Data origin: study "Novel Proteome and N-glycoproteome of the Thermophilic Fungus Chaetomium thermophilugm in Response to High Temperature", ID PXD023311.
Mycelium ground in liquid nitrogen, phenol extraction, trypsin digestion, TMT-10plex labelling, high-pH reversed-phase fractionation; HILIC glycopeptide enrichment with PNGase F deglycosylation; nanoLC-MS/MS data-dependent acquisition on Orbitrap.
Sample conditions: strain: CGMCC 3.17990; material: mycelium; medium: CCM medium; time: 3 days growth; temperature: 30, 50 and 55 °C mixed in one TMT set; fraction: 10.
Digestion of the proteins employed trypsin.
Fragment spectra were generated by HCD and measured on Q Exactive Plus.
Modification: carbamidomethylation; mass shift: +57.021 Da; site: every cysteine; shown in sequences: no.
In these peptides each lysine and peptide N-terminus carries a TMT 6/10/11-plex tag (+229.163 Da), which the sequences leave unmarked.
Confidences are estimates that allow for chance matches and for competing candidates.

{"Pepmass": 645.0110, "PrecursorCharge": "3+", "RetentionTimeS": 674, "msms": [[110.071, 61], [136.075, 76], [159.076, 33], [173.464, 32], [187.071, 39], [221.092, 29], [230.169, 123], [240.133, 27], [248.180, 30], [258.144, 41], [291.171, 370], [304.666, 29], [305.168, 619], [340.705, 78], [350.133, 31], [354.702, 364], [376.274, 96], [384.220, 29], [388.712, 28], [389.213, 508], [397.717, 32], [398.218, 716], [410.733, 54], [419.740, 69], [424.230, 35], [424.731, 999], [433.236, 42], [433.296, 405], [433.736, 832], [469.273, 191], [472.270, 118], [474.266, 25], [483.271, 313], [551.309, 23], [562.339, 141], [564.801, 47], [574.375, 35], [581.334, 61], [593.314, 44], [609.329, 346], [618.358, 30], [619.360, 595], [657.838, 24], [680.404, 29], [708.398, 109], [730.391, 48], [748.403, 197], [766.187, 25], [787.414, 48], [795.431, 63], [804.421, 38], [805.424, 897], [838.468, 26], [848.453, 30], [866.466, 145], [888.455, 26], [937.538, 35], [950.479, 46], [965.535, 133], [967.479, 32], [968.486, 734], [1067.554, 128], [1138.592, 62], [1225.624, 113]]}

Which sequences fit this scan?
GQGHVSAVYGEGEGK, 99%

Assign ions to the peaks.
376.274,y1
433.296,y2
562.339,y3
619.360,y4
748.403,y5
805.424,y6
968.486,y7
1067.554,y8
1138.592,y9
1225.624,y10
472.270,b3
609.329,b4
305.168,b4 2+
708.398,b5
354.702,b5 2+
795.431,b6
398.218,b6 2+
866.466,b7
433.736,b7 2+
965.535,b8
483.271,b8 2+
564.801,b9 2+
593.314,b10 2+
657.838,b11 2+
730.391,y5-H2O
787.414,y6-H2O
950.479,y7-H2O
389.213,b6-H2O 2+
848.453,b7-H2O
424.731,b7-H2O 2+
474.266,b8-H2O 2+
581.334,a4
680.404,a5
838.468,a7
937.538,a8
159.076,int(SA)
187.071,int(GE)
221.092,int(YG)
240.133,int(VSA-H2O)
258.144,int(VSA)
350.133,int(YGE)
110.071,imm(H)
136.075,imm(Y)
230.169,tag ion

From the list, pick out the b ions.
b3, b4, b5, b6, b7, b8, b9, b10 and b11.

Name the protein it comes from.
glutamate-5-semialdehyde dehydrogenase (CTHT_0051500, G0SDE5, Chaetomium thermophilum), residues 422 to 436.

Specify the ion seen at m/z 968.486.
The ion observed at m/z 968.486 is y7. It represents the last 7 residues (YGEGEGK), charge 1+.

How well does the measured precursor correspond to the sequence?
The mass error is +0.3 ppm, as the calculated m/z is 645.0108.